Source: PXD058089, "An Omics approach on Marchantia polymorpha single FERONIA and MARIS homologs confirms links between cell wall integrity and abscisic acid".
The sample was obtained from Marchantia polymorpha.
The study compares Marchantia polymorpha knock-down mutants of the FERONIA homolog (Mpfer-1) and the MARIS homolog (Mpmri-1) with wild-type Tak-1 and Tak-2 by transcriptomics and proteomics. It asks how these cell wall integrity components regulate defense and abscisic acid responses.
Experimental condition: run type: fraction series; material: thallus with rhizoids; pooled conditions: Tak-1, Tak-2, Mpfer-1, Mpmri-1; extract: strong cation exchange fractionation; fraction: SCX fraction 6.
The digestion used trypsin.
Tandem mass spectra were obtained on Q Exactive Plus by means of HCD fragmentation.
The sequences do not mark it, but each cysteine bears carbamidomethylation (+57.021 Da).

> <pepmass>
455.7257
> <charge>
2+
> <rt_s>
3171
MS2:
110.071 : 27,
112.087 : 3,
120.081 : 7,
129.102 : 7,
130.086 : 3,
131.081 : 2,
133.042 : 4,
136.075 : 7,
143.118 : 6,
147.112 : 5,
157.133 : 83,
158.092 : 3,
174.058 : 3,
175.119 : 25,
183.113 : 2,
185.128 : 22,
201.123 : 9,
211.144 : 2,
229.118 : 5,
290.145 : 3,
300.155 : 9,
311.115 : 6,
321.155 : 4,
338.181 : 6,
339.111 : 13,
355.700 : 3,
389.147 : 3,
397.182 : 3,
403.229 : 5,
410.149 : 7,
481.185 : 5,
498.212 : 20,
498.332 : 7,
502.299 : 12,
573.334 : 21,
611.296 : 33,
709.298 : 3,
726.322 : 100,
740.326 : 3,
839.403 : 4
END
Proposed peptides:
#1 ALDLCYR (secure, 99%)
Mods: only the fixed ones
Formula: C39H63N11O12S
Theoretical neutral mass: 909.4378 Da
Share of listed intensity explained: 70%
Bond coverage: 6 of 6
Order not fixed by the main ion series: none
Annotation: imm R-17 = 112.087; imm C(cam) = 133.042; imm Y = 136.075; a2 = 157.133; y1-17 = 158.092; y1 = 175.119; b2 = 185.128; internal LD-28 = 201.123; internal LD = 229.118; b3 = 300.155; y2-17 = 321.155; y2 = 338.181; internal DLC = 389.147; y3-17 = 481.185; y3 = 498.212; y4 = 611.296; y5-17 = 709.298; y5 = 726.322; y6 = 839.403